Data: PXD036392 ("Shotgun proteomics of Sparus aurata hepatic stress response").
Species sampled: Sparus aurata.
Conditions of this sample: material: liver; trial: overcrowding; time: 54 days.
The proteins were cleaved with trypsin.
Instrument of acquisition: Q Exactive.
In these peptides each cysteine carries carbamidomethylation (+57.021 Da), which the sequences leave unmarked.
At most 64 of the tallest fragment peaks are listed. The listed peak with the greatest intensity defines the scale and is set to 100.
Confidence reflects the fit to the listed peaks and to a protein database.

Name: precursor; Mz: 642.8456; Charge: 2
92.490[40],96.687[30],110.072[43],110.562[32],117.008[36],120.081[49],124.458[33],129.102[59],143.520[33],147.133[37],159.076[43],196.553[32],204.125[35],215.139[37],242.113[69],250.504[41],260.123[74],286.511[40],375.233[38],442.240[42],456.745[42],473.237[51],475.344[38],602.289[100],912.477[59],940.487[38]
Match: TGTLPTLQYYK
ID confidence: probable
Modifications: none | Formula: C60H93N13O18 | Calculated monoisotopic mass: 1283.6762 Da | Error: +0.4 ppm | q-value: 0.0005 | From protein: Eukaryotic translation initiation factor 4 gamma 1 (EIF4G1, A0A671XZG8) | Location: 1453-1463 | Protein's organism: Sparus aurata | Order taken from the database: T1-G2, P5-Q8, Y9-K11
Fragment annotation: b(3) = 260.123, b(3)-H2O = 242.113, y(7) = 912.477, y(1)-H2O = 129.102, y(3) = 473.237, b(2) = 159.076, y(7)++ = 456.745